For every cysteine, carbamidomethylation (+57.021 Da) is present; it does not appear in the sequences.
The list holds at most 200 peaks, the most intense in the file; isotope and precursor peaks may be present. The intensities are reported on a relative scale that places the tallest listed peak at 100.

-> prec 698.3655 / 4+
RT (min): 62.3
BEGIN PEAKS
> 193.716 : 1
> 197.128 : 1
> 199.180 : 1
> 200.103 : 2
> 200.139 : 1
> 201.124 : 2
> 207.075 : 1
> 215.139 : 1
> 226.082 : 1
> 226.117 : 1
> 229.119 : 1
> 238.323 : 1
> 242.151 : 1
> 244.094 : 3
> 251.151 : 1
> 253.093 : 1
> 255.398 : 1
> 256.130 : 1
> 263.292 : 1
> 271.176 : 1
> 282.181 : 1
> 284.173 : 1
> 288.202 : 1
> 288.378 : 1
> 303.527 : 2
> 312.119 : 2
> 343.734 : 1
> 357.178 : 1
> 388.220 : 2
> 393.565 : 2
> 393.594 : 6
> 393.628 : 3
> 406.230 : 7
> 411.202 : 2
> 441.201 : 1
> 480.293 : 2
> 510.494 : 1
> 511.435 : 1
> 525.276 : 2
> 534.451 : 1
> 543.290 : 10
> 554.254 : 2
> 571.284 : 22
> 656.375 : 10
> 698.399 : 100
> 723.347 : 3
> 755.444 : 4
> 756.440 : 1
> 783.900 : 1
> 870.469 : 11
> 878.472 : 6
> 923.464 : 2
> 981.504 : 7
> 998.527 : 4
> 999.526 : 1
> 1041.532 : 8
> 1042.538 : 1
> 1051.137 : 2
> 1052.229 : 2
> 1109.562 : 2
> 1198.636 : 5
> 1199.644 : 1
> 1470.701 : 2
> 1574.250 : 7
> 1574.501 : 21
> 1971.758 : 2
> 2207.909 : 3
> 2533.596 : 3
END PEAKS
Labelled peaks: y(4) = 406.23, y(5) = 543.29, y(6) = 656.38, y(7) = 755.44, y(8) = 870.47, y(9) = 998.53, y(11) = 1198.64, b(2) = 200.14, b(5) = 571.28, b(8) = 878.47, b(9) = 1041.53, y(4)-H2O = 388.22, y(5)-H2O = 525.28, y(9)-NH3 = 981.50, b(5)-NH3 = 554.25, AQ internal = 200.10, LS internal = 201.12, DL internal = 229.12, LQ internal = 242.15, QD internal = 244.09, LH internal = 251.15, HD internal = 253.09, LQD internal = 357.18, PPIYHD internal = 723.35, y(9) iso1 = 999.53, b(9) iso1 = 1042.54, y(11) iso1 = 1199.64
Matches:
1. KAQQDPPIYHDLSVSLQDVLHGTTK | highly likely
Theoretical neutral mass: 2789.4348 Da
Precursor mass error: -0.7 ppm
Matched intensity: 39%
Source protein: DnaJ homolog subfamily B member 13 (G4VQD2)
Organism: Schistosoma mansoni
Residues whose order the peaks leave open: K1-A2, Q3-D5, P6-I8, H10-V14, S15-L16, G22-K25

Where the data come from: Species: Schistosoma mansoni. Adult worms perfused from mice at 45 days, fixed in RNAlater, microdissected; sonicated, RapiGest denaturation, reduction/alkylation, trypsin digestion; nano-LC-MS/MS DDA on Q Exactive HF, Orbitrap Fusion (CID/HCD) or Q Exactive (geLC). The sample: material: esophageal fragment; time: adult, 45 days after mouse infection. Protease for the digest: trypsin.